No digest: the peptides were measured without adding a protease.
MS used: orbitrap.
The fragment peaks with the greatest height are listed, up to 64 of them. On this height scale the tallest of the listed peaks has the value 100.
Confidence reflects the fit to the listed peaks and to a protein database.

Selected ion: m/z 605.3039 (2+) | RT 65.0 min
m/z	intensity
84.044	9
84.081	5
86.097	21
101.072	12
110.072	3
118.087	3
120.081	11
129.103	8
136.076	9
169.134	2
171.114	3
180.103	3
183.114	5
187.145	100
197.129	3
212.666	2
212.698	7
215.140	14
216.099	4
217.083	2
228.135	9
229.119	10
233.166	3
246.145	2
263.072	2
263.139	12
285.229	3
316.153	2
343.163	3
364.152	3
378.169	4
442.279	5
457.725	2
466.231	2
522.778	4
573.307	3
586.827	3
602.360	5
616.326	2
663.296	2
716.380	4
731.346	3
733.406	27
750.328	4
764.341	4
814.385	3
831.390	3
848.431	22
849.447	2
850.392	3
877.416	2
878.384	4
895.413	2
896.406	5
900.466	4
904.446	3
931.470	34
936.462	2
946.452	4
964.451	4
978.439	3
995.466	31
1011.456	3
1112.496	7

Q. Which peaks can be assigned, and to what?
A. y1 118.09 | y2 246.15 | y5 602.36 | y6 733.41 | y7 848.43 | y8 995.47 | b2 215.14 | b6 764.34 | b7 877.42 | b8 964.45 | y2-H2O 228.14 | y2-NH3 229.12 | y3-NH3 316.15 | y6-NH3 716.38 | y7-NH3 831.39 | y8-CH4SO 931.47 | y8-NH3 978.44 | b2-H2O 197.13 | b8-CH4SO 900.47 | b8-H2O 946.45 | a2 187.15 | a8 936.46 | precursor-CH4SO(2+) 573.31 | int(SQ) 216.10 | int(M[+15.9949]D) 263.07 | imm(Q-NH3) 84.04 | imm(L/I) 86.10 | imm(Q) 101.07

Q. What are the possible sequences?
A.
1) TLM[+15.9949]DMRLSQV 99%

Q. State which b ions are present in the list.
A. b2, b6, b7 and b8.

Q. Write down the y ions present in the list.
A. y1, y2, y5, y6, y7 and y8.

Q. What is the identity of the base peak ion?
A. The peak at m/z 187.145 is a2: the first 2 residues (TL), charge 1+, minus CO.

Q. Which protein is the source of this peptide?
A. Pre-mRNA-processing factor 6 (PRPF6, O94906), residues 249 to 258.